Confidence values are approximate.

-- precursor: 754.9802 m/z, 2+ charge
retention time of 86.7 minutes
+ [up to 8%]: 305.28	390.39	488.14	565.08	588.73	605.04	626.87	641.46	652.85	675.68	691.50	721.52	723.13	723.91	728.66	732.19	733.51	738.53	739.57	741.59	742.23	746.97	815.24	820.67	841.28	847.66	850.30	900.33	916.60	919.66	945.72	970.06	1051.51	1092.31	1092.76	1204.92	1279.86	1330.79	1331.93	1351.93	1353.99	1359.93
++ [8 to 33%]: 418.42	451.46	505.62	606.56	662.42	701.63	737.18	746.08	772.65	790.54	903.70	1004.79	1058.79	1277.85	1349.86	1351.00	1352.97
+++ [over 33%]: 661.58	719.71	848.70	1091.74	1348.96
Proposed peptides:
  (tmtpro)-LSTIEPLK(tmtpro) (confidence 65%)
  (tmtpro)-ISTLEPLK(tmtpro) (confidence 30%)
The I/L forms fit the peaks equally well.
Precursor neutral mass: 1507.946 Da
Labelled peaks (best match): 390.39 is a1+; 418.42 is b1+; 451.46 is y1+; 505.62 is b2+; 606.56 is b3+; 661.58 is y3+; 662.42 is y3+ M+1; 701.63 is b4-H2O+; 719.71 is b4+; 746.08 is precursor-H2O++; 772.65 is y4-H2O+; 790.54 is y4+; 820.67 is a5+; 848.70 is b5+; 903.70 is y5+; 945.72 is b6+; 1004.79 is y6+; 1058.79 is b7+; 1091.74 is y7+

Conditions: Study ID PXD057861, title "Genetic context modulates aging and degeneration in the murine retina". Material from Mus musculus was analysed. Proteins were subjected to digestion with trypsin. The fragmentation method was CID, and the measurements were made on Orbitrap Eclipse. Fragment m/z values are accurate only to about 0.5.